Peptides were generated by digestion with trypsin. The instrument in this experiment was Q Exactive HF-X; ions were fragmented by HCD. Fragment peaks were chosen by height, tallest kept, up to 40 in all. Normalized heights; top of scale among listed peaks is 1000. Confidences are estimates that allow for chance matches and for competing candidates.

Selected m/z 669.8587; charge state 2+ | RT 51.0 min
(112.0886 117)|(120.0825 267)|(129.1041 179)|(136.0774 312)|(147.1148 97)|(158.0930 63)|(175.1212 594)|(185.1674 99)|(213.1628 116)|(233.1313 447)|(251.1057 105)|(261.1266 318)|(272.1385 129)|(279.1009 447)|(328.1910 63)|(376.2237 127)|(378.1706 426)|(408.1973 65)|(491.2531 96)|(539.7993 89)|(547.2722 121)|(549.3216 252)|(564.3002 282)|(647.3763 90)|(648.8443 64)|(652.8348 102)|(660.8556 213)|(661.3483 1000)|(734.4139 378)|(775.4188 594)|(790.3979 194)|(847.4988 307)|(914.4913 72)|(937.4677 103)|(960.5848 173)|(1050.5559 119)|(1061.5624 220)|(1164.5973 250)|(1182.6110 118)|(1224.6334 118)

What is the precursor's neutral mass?
The calculation (m/z − 1.00728) × 2 returns 1337.703 Da.

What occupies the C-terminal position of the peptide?
Residue: arginine (R).

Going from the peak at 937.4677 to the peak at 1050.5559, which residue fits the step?
Between the peaks lies a gap of 113.0882, matching leucine or isoleucine (L/I), for which the residue mass is 113.0841.

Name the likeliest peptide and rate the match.
PYFRPEFLNR
Chance of being right: 99%

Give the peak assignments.
661.3483,b5
775.4188,y6
175.1212,y1
233.1313,a2
261.1266,b2
136.0774,Imm-Y
564.3002,b4
120.0825,Imm-F
549.3216,y4
1164.5973,b9
1061.5624,y8-NH3
660.8556,p-H2O^2
790.3979,b6
272.1385,y2-NH3
547.2722,b4-NH3
1050.5559,b8
1224.6334,y9-NH3
112.0886,Imm-R-NH3
937.4677,b7
539.7993,y8^2
914.4913,y7-NH3
408.1973,b3
158.0930,y1-NH3

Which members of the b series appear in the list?
b2, b3, b4, b5, b6, b7, b8 and b9.

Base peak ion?
m/z 661.3483 is b5: the first 5 residues (PYFRP), charge 1+.